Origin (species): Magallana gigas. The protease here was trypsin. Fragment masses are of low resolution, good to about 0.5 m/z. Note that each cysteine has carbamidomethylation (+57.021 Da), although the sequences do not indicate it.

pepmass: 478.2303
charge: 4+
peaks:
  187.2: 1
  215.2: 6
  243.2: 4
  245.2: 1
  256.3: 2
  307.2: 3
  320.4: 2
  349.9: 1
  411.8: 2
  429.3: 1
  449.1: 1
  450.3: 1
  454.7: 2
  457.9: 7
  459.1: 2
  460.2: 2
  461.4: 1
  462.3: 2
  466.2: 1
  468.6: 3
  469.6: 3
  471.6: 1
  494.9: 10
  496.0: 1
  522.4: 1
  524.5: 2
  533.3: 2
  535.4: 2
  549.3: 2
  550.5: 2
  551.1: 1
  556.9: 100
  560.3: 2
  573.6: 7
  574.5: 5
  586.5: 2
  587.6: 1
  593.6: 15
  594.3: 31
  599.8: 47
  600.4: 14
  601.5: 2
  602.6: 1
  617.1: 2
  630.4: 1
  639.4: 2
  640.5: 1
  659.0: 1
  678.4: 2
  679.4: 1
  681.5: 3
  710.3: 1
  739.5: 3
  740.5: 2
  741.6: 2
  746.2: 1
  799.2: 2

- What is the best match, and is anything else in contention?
  1. IEADFYKEVHELECK (0.99)

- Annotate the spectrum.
  243.2 b2
307.2 y2
457.9 y7 2+
494.9 y11 3+
556.9 y13 3+
599.8 y14 3+
617.1 b10 2+
678.4 y5
679.4 y5 isotope
681.5 b11 2+
739.5 b6

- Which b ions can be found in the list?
  b2, b6, b10 and b11.

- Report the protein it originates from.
  Nucleosome assembly protein 1-like 4 (CGI_10003086, K1QKW8), residues 122 to 136 (other genes whose proteins hold it: 2).

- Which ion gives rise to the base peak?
  Peak at m/z 556.9, assigned y13 3+: the last 13 residues (ADFYKEVHELECK), charge 3+.